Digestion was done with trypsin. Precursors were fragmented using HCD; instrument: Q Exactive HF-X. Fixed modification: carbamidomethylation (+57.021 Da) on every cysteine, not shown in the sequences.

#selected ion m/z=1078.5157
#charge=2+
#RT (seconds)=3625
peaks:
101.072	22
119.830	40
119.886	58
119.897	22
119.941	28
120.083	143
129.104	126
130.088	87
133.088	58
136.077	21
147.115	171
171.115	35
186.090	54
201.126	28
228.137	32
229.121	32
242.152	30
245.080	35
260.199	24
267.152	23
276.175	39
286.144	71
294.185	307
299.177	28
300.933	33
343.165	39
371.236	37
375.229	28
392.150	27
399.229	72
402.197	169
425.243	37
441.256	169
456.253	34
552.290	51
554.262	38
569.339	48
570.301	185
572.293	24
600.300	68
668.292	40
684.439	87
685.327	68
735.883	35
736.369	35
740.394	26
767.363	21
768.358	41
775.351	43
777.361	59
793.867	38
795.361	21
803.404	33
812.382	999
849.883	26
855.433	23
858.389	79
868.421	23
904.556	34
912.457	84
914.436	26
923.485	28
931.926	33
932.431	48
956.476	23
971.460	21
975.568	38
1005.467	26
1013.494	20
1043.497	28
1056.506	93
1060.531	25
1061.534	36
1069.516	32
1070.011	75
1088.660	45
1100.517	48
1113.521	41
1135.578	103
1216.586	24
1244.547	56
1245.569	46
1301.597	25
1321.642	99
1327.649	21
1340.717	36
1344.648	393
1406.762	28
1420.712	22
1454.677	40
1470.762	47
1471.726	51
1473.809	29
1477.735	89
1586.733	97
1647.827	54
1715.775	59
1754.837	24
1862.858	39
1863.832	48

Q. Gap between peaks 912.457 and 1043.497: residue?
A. Gap of 131.040 observed, consistent with residue mass 131.040 for methionine (M).

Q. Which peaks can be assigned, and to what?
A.
F immonium	120.083
y1-H2O	129.104
y1-NH3	130.088
y1	147.115
internal-GL	171.115
internal-LD-CO	201.126
internal-GGL	228.137
internal-LD	229.121
internal-DE	245.080
y2-H2O	276.175
internal-GLD	286.144
y2	294.185
internal-GGLD	343.165
internal-DEF	392.150
b3	402.197
y3	441.256
y4-H2O	552.290
y4	570.301
b5	600.300
y5	685.327
b15 2+	793.867
b7-NH3	795.361
b7	812.382
b16-NH3 2+	849.883
y7	855.433
b16 2+	858.389
y8	912.457
b17 2+	931.926
b17 2+ M+1	932.431
b18 2+	1005.467
y9	1043.497
b9	1056.506
p-H2O 2+	1069.516
p-NH3 2+	1070.011
y10	1100.517
b10	1113.521
b12	1301.597
y12	1344.648
b14-NH3	1454.677
b15	1586.733
b16	1715.775
y16	1754.837
b17	1862.858

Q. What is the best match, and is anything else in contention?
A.
1) MNRPTPDPFGMGGLDEFFK [near certain, 99%]

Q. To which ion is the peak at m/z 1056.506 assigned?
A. Peak at m/z 1056.506, assigned b9: the first 9 residues (MNRPTPDPF), charge 1+.

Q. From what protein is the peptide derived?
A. ATP-dependent Clp protease ATP-binding subunit (CKN69_08040, A0A5F0MEA2, Carnobacterium divergens), residues 47 to 65.